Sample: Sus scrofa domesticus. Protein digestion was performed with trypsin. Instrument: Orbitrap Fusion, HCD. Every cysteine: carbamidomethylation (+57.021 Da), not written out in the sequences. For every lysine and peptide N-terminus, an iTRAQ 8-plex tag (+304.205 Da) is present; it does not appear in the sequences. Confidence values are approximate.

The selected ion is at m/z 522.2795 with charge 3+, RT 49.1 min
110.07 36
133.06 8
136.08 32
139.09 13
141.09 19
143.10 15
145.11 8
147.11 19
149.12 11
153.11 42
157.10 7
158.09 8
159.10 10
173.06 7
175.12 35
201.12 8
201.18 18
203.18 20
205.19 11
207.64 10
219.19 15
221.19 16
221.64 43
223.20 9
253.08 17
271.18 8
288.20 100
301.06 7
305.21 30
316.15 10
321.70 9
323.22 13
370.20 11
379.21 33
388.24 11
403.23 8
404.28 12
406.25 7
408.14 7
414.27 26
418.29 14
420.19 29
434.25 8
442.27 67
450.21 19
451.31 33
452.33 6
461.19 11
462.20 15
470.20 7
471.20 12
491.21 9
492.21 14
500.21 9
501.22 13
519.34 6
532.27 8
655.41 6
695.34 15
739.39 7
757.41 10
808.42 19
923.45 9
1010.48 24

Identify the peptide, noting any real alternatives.
  HISDLYEDLR (confidence 99%)

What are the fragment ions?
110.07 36 Imm-H
133.06 8 none
136.08 32 Imm-Y
139.09 13 none
141.09 19 none
143.10 15 none
145.11 8 none
147.11 19 none
149.12 11 none
153.11 42 none
157.10 7 none
158.09 8 y1-NH3
159.10 10 none
173.06 7 none
175.12 35 y1
201.12 8 int. IS
201.18 18 none
203.18 20 none
205.19 11 none
207.64 10 none
219.19 15 none
221.19 16 none
221.64 43 b1++
223.20 9 none
253.08 17 none
271.18 8 y2-NH3
288.20 100 y2
301.06 7 none
305.21 30 none
316.15 10 int. ISD
321.70 9 b3++
323.22 13 none
370.20 11 b4-H2O++
379.21 33 b4++
388.24 11 none
403.23 8 y3
404.28 12 none
406.25 7 none
408.14 7 int. YED
414.27 26 a1
418.29 14 none
420.19 29 none
434.25 8 none
442.27 67 b1
450.21 19 none
451.31 33 none
452.33 6 none
461.19 11 none
462.20 15 none
470.20 7 none
471.20 12 none
491.21 9 none
492.21 14 none
500.21 9 none
501.22 13 none
519.34 6 none
532.27 8 y4
655.41 6 none
695.34 15 y5
739.39 7 none
757.41 10 b4
808.42 19 y6
923.45 9 y7
1010.48 24 y8

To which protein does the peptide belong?
Plectin (A0A8D0NHE9), residues 862 to 871 (other genes whose proteins hold it: 23).

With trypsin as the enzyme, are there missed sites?
No missed cleavages.

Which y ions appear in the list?
y1, y2, y3, y4, y5, y6, y7 and y8.

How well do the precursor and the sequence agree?
Using the theoretical m/z of 522.2806, one obtains an error of -2.1 ppm.